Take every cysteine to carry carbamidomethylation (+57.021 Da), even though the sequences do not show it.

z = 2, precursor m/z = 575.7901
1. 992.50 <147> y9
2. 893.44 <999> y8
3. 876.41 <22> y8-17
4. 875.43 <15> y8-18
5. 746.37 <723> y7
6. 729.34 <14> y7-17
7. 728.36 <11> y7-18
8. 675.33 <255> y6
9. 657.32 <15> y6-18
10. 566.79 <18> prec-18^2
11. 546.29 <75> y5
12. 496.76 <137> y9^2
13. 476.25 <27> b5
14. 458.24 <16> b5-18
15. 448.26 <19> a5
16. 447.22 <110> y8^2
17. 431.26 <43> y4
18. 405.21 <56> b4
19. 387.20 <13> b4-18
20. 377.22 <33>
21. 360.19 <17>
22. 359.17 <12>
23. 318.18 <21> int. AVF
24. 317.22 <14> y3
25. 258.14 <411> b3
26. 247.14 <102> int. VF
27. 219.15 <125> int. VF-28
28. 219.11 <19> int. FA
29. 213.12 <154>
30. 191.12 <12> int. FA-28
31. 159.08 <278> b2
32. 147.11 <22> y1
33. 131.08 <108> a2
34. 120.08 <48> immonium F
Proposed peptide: SAVFAEDNGLK (confident, 99%)
Calculated monoisotopic mass: 1149.5666 Da; Mass error: -0.8 ppm; Precursor neutral mass: 1149.566 Da

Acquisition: Recorded for this sample: run type: standard. Note that fragmentation was by HCD. Material: synthetic peptides.